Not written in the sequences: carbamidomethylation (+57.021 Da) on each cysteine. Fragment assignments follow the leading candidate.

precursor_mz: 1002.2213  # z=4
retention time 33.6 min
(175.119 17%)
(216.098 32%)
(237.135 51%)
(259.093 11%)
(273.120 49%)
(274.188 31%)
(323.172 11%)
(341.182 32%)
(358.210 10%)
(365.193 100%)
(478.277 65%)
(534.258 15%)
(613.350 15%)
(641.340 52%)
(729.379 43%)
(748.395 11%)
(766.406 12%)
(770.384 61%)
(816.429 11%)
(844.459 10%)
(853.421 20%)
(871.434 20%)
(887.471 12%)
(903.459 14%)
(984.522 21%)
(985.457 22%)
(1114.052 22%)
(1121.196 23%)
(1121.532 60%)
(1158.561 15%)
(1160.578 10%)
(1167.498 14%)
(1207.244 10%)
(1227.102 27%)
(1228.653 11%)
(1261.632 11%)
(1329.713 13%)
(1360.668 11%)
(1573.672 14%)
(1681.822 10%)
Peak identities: 729.379 (y(6)), 365.193 (y(6)^2+), 1228.653 (y(10)), 1114.052 (y(19)^2+), 1227.102 (y(21)^2+), 1121.196 (y(29)^3+), 216.098 (b(2)), 273.120 (b(3)), 1121.532 (y(29)^3+ iso1)
Match: TNGIEEPLEESSHEPEPEPESETKTEELKPQVEEK selected as M+1
Probability: 90%
PTMs: none | Molecular formula: C169H266N42O70 | Intensity explained: 37% | Cleavages seen: 7 of 34 | Source protein: Ras GTPase-activating protein-binding protein 2 (G3BP2, Q9UN86) | Protein positions: 182-216 | Measured neutral mass: 4004.856 Da (M+1 peak) | Stretches of unproven order: T1-N2, I4-E6, P7-E14, P15-E16, P17-T25, E26-K29, P30-K35

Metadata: Origin (species): Homo sapiens. Experimental condition: clinical group: histologically normal; time: adult; material: monocytes; extract: basic reversed-phase peptide fractionation; method: basic reversed-phase fractionation, LTQ Orbitrap Elite; fraction: 07. The spectra were recorded with HCD fragmentation.